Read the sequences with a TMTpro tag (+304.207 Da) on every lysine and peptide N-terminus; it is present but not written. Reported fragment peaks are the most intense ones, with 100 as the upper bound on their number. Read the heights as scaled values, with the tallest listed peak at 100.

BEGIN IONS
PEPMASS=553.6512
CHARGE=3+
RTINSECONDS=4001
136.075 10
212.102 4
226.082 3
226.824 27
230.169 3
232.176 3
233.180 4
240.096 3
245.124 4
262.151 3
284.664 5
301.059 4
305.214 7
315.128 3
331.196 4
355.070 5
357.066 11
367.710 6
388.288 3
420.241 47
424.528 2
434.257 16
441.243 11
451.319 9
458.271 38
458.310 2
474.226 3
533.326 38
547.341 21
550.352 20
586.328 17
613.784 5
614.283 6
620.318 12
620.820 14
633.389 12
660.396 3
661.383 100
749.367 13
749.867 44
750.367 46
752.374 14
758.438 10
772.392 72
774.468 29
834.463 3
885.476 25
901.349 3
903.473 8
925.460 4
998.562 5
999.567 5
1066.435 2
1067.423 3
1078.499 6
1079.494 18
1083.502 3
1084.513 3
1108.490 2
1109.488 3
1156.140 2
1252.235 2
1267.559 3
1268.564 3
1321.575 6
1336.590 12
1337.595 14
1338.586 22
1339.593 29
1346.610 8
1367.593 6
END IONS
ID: DLQILGEQPVSR
P(correct): 0.99
Molecular formula: C66[13C]7H124N18[15N]2O23
Precursor mass error: -0.4 ppm
Explained intensity: 46%
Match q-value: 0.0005
Source protein: Uncharacterized protein (Bd2910, Q6MJ73)
Location: 24-35
Species: Bdellovibrio bacteriovorus
Ions assigned: 245.124 y2-NH3 | 262.151 y2 | 284.664 y5-H2O(2+) | 305.214 cleaved tag | 315.128 int GEQ | 420.241 b1 | 441.243 y4-NH3 | 458.271 y4 | 533.326 b2 | 586.328 y5 | 633.389 a3 | 661.383 b3 | 772.392 y7 | 774.468 b4 | 885.476 y8 | 998.562 y9 | 999.567 y9 13C

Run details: Species sampled: Bdellovibrio bacteriovorus HD100. Sample conditions: strain: HD100 and K-12 MG1655; material: cell pellet; genotype: wild type; medium: Ca/HEPES buffer. Proteins were proteolysed with trypsin. For these measurements the instrument was Orbitrap Fusion Lumos.